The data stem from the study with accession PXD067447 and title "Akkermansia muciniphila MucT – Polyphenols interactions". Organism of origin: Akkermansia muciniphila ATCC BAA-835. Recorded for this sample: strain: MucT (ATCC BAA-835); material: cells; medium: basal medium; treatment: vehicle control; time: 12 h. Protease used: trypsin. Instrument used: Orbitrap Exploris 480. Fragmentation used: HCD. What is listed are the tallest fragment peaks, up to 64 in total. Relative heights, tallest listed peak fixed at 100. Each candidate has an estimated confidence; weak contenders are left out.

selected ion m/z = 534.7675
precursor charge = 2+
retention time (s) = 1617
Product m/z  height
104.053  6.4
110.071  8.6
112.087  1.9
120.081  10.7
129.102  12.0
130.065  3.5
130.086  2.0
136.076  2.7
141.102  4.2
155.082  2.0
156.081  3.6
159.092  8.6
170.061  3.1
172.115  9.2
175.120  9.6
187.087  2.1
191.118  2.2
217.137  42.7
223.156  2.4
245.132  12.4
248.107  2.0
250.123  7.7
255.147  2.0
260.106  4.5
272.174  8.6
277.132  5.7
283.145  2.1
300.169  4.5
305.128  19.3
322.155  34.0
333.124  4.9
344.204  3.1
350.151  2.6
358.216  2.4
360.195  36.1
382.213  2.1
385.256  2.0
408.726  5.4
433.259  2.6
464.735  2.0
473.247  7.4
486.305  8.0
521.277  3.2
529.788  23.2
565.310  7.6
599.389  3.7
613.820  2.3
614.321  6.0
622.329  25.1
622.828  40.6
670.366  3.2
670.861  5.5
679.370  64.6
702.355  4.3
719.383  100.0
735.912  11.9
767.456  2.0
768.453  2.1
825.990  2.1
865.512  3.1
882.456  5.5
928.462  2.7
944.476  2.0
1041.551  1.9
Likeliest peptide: WYPGGGIYR
Match confidence: confident, 99%
Mods: none | Elemental formula: C52H69N13O12 | Calculated monoisotopic mass: 1067.5189 Da | Intensity explained: 38% | Bonds covered: 5 of 8 | Taxon: Akkermansia muciniphila | Stretches of unproven order: G5-Y8
Peak assignments: 112.087 [imm. R-NH3], 136.076 [imm. Y], 159.092 [imm. W], 175.120 [y1], 322.155 [a2], 350.151 [b2], 360.195 [y7(2+)], 433.259 [y3-H2O], 565.310 [y5], 622.329 [y6], 702.355 [y7-NH3], 719.383 [y7], 882.456 [y8]